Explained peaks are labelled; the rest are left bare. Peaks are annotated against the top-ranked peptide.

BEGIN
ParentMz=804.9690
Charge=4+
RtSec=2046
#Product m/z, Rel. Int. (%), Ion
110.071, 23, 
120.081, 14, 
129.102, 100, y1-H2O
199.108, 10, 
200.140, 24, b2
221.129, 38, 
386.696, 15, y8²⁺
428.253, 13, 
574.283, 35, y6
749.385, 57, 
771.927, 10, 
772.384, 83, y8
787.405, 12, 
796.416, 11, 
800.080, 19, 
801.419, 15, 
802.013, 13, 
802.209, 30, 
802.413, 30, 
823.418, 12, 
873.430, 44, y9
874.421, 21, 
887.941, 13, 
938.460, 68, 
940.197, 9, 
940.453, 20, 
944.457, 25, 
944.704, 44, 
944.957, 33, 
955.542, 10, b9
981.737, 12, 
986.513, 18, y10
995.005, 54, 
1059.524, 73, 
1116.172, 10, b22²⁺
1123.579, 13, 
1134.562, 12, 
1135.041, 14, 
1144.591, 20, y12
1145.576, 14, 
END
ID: AKISLDVLDKPATPGKLILVSAITPTPSGEGK 60%

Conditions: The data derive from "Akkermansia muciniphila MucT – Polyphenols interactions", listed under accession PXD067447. Source organism: Akkermansia muciniphila ATCC BAA-835. The sample: strain: MucT (ATCC BAA-835); material: cells; medium: basal medium; treatment: vehicle control; time: 12 h. Peptides were produced with trypsin as the protease. The mass spectrometer used was Orbitrap Exploris 480, with HCD as the fragmentation method.